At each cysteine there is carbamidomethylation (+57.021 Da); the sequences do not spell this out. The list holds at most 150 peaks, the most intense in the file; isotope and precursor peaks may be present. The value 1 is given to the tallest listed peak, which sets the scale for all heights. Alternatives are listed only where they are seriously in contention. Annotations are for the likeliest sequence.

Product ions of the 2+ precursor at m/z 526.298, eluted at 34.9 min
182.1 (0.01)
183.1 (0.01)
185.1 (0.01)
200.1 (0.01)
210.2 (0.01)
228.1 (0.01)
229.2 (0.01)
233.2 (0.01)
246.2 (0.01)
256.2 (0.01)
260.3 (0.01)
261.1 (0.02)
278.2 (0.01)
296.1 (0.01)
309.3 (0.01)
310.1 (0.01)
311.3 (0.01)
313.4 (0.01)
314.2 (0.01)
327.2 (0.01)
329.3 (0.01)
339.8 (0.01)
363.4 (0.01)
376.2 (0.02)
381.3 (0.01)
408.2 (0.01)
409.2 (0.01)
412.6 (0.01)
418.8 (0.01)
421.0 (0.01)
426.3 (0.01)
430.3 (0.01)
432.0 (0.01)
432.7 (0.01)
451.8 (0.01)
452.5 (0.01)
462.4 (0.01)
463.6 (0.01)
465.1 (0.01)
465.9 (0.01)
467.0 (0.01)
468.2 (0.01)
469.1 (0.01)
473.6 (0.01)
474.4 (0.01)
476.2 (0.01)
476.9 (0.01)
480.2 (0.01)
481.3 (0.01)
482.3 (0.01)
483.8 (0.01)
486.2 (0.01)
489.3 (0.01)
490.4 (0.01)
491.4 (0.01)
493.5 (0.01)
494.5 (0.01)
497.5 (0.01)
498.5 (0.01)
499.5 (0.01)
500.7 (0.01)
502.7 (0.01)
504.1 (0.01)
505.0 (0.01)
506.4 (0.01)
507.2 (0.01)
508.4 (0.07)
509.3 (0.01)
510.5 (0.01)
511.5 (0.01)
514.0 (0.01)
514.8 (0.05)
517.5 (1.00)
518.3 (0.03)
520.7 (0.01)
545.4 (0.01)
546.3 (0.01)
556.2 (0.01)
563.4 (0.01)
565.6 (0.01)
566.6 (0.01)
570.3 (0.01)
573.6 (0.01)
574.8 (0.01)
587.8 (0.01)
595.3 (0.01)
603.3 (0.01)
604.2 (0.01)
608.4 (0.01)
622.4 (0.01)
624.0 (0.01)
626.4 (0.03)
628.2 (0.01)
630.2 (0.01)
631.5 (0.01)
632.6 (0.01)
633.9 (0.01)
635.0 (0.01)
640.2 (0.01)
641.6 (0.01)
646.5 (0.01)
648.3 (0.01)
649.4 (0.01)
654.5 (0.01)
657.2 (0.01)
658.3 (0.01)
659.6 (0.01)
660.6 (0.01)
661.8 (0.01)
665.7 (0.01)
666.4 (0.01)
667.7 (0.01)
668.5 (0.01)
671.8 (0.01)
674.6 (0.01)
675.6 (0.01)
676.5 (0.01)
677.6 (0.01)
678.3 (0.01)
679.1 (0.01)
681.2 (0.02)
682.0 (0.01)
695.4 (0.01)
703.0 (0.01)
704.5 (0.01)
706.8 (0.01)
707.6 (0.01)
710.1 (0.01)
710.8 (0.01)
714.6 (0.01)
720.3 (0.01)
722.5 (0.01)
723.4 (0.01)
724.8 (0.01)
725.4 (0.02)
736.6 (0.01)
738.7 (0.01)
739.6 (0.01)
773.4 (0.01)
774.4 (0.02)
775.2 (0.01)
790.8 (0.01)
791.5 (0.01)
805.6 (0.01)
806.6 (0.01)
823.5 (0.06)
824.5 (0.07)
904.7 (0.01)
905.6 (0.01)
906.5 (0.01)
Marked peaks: 376.2: y(4), 517.5: parent-H2O²⁺, 626.4: y(6), 725.4: y(7), 824.5: y(8)
Likeliest peptide: QVVVHIN[Deamidated]GGK
Estimated probability: 99%
Bond coverage: 4 of 9
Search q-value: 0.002
Source protein: Small ribosomal subunit protein bS1 (rpsA, Q99U14)
Protein positions: 30-39
Protein's organism: Staphylococcus aureus
Stretches of unproven order: Q1-V2, H5-I6, N7-K10

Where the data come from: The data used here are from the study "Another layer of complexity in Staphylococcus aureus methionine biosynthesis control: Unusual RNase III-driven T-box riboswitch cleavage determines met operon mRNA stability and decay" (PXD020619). Sample origin: Staphylococcus aureus subsp. aureus str. Newman. Cleaved with trypsin. The peptide ions were fragmented by CID. Fragment masses are of low resolution, good to about 0.5 m/z.